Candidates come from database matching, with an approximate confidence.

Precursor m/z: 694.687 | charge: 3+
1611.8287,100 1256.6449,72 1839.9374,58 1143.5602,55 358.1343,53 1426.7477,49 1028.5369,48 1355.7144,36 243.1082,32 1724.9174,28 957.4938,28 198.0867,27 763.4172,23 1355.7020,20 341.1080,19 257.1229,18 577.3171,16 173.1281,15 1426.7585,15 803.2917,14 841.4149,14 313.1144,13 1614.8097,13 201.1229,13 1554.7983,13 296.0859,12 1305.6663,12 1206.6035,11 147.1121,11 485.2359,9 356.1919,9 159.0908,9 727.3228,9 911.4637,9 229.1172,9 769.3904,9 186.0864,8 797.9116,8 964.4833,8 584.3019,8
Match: [+57.0215]-GQDLGQAVLDAGHSVSTLEK, favoured, 65% / other, outside chance, 35%
Observed mass: 2081.039 Da
Peaks accounted for:
m/z 147.1121: y1
m/z 186.0864: internal GQ
m/z 201.1229: internal DL-28
m/z 229.1172: internal DL
m/z 243.1082: b2
m/z 257.1229: internal GQA
m/z 341.1080: b3-17
m/z 356.1919: internal GQAV
m/z 358.1343: b3
m/z 577.3171: y5
m/z 763.4172: y7
m/z 769.3904: y15-17^2
m/z 797.9116: y16-17^2
m/z 911.4637: y18-18^2
m/z 957.4938: y9
m/z 1028.5369: y10
m/z 1143.5602: y11
m/z 1256.6449: y12
m/z 1355.7144: y13
m/z 1426.7585: y14
m/z 1554.7983: y15
m/z 1611.8287: y16
m/z 1724.9174: y17
m/z 1839.9374: y18

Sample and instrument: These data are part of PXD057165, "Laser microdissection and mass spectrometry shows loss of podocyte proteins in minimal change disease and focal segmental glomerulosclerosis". Organism of origin: Homo sapiens. Sample conditions: material: kidney glomeruli (laser-microdissected, FFPE biopsy); clinical group: control (time zero kidney transplant). The peptides result from digestion with trypsin. Recorded on Q Exactive.